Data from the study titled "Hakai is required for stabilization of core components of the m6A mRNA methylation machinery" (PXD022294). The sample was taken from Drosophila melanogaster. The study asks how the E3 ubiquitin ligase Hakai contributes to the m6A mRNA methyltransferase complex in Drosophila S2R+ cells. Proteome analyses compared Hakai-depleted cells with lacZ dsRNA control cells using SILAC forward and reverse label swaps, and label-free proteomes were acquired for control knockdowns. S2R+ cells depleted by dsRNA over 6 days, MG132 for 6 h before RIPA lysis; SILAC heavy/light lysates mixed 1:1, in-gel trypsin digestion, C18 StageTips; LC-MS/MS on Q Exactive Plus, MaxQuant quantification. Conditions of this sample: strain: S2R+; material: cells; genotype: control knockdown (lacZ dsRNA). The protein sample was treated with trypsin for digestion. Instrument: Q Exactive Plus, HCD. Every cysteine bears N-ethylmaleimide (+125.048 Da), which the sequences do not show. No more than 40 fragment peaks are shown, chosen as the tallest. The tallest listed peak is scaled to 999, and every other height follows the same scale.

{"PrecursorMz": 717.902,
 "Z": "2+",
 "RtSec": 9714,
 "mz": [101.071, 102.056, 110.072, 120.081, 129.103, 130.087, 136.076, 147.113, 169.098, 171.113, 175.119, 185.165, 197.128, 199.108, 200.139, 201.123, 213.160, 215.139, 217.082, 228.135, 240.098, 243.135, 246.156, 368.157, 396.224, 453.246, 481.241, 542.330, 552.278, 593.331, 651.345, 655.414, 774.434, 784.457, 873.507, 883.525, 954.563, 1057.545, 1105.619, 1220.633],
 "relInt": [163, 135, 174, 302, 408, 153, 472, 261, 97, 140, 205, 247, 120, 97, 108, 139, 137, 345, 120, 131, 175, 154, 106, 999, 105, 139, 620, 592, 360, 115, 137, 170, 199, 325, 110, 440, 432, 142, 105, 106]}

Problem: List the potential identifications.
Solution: (pyro)-QQQLAVEIPQAVK
Reliability: confident

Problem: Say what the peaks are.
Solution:
mz,ion
368.157,b3
481.241,b4
542.330,y5
883.525,y8
954.563,y9
129.103,y1-H2O
552.278,b5
215.139,int(EI-CO)
784.457,y7
147.113,y1
240.098,b2
655.414,y6
101.071,immonium Q
243.135,int(EI)
130.087,y1-NH3
171.113,int(AV)
453.246,a4
651.345,b6
102.056,immonium E
396.224,int(PQAV)

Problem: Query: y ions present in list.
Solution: y1, y5, y6, y7, y8 and y9.